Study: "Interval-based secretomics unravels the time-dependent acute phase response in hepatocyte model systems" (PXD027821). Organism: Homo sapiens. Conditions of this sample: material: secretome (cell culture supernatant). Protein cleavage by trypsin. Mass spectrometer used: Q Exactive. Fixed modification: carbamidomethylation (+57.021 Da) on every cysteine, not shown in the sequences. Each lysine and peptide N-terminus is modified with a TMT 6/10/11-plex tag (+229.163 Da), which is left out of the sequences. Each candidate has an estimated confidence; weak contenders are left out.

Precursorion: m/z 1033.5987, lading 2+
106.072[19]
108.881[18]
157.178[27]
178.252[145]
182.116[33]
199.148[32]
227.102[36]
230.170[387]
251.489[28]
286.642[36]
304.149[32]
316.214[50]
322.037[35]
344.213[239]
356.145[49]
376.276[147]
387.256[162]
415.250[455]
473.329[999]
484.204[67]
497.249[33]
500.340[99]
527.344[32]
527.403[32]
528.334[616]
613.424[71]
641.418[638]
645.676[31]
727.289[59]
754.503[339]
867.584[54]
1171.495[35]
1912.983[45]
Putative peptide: NALLLLPEEQQDPK
Posterior probability: 0.99
Precursor error: +0.2 ppm | Matched intensity: 88% | Protein: CCR4-NOT transcription complex subunit 10 (CNOT10, Q9H9A5) | Organism: Homo sapiens | Observed mass: 2065.183 Da
Peak labels:
  473.329 y2
  641.418 b4
  528.334 b3
  415.250 b2
  230.170 tag ion
  754.503 b5
  344.213 b1
  387.256 a2
  376.276 y1
  500.340 a3
  613.424 a4
  484.204 internal PEEQ
  727.289 internal PEEQQD
  867.584 b6
  316.214 a1
  356.145 internal PEE
  227.102 internal PE